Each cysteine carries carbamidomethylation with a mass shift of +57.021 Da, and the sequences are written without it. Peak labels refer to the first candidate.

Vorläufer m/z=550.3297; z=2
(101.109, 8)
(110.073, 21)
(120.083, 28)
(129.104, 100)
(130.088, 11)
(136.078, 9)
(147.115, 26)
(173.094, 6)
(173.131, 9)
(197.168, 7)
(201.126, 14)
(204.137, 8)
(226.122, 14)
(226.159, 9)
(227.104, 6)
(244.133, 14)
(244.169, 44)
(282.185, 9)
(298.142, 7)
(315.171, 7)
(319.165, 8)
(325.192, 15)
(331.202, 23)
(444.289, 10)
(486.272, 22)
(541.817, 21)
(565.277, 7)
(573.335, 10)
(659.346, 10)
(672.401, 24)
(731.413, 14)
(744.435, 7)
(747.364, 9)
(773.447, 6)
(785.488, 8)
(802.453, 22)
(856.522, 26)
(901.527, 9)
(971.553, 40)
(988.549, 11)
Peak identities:
147.115 y1 +K
244.169 y2 +P
331.202 y3 +S
444.289 y4 +I
573.335 y5 +E
672.401 y6 +V
785.488 y7 +I
856.522 y8 +A
971.553 y9 +D
244.133 b2 +KD
315.171 b3 +A
129.104 y1-H2O
130.088 y1-NH3
226.159 y2-H2O
226.122 b2-H2O
227.104 b2-NH3
298.142 b3-NH3
101.109 a1
541.817 precursor-NH3++
173.131 int. IS-CO
201.126 int. IS
Call: KDAIVEISPK (0.99)
Modifications: none; Source protein: RNA-binding protein KhpB (jag, A0AAW9K8E4); Order taken from the database: none

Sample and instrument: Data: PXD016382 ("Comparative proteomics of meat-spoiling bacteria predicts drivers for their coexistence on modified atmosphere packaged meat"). The proteins underwent trypsin digestion. Precursors were fragmented using HCD; instrument: Q Exactive HF-X.